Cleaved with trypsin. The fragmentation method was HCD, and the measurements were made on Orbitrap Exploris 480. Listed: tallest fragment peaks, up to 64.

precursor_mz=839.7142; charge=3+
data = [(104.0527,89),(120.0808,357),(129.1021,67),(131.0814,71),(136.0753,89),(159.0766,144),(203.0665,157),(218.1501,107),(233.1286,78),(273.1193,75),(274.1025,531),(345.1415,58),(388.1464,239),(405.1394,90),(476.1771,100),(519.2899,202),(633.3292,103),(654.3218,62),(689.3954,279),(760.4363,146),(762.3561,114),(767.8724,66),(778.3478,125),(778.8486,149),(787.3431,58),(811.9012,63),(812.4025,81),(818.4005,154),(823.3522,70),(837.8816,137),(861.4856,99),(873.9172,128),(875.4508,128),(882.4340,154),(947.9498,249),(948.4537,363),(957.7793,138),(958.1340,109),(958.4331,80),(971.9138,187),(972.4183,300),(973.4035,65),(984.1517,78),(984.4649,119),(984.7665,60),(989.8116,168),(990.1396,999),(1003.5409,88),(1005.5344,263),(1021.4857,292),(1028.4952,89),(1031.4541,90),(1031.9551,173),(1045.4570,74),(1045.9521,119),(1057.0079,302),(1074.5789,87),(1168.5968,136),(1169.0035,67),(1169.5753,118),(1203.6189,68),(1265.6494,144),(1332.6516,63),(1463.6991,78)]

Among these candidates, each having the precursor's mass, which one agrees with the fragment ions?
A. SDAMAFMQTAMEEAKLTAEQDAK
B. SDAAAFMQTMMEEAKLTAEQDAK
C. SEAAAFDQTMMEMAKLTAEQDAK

A: SDAMAFMQTAMEEAKLTAEQDAK. Match counts for b and y ions: 18 for A, 11 for B and 5 for C.

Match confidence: near certain
Fragment annotation: {"M immonium": 104.0527, "F immonium": 120.0808, "y1-H2O": 129.1021, "b2": 203.0665, "y2": 218.1501, "b3": 274.1025, "b4": 405.1394, "b5": 476.1771, "y7": 762.3561, "y14++": 767.8724, "y15++": 818.4005, "y16-NH3++": 873.9172, "y8": 875.4508, "y16++": 882.4340, "y17++": 947.9498, "y17++ M+1": 948.4537, "y9": 1003.5409, "y18++": 1021.4857, "y19++": 1057.0079, "y10": 1074.5789, "y11": 1203.6189, "y12": 1332.6516, "y13": 1463.6991}